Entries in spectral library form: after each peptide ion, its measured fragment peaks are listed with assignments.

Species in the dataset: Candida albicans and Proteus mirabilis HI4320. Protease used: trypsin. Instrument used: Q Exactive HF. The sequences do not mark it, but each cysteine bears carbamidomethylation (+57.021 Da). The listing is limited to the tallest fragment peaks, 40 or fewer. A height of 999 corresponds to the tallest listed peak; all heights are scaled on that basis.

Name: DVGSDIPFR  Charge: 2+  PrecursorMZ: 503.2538
127.087 110
129.102 46
131.118 225
136.076 53
142.086 163
158.092 67 y1-NH3
169.097 74
170.081 33
175.119 248 y1
187.108 999 a2
193.098 30
197.129 29
208.096 54
213.160 38
215.102 117 b2
216.623 44
217.134 62 PF-CO internal
225.124 91
242.076 59
242.150 277
245.128 59 PF internal
262.154 29
270.180 35
302.803 50
302.838 30
305.160 54 y2-NH3
355.232 31
378.176 61
395.200 39
402.212 187 y3-NH3
419.241 237 y3
494.273 34
532.324 396 y4
551.293 202
647.348 40 y5
650.361 156
763.445 294
773.382 30
791.406 307 y7
874.488 34
Est. probability: 99%

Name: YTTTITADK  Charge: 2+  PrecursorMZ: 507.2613
120.081 94
129.103 284 y1-H2O
130.087 208 y1-NH3
136.076 999 imm(Y)
147.113 240 y1
169.134 140
175.120 181
185.092 105 TT-H2O internal
187.144 119 TI-CO internal
192.102 564
197.129 74 TI-H2O internal
202.086 71
203.103 56 TT internal
215.139 88 TI internal
221.104 56
226.119 54
230.081 49
233.132 138
237.124 240 a2
240.136 48
247.109 84 b2-H2O
258.146 61
262.140 181 y2
265.119 49 b2
267.114 99
268.129 48
276.156 48
286.142 50
288.119 47 TAD internal
298.177 90
333.176 149 y3
360.192 59
434.225 288 y4
459.266 53
547.310 101 y5
589.283 126
648.360 80 y6
739.340 61
749.406 118 y7
850.457 48 y8
Est. probability: 99%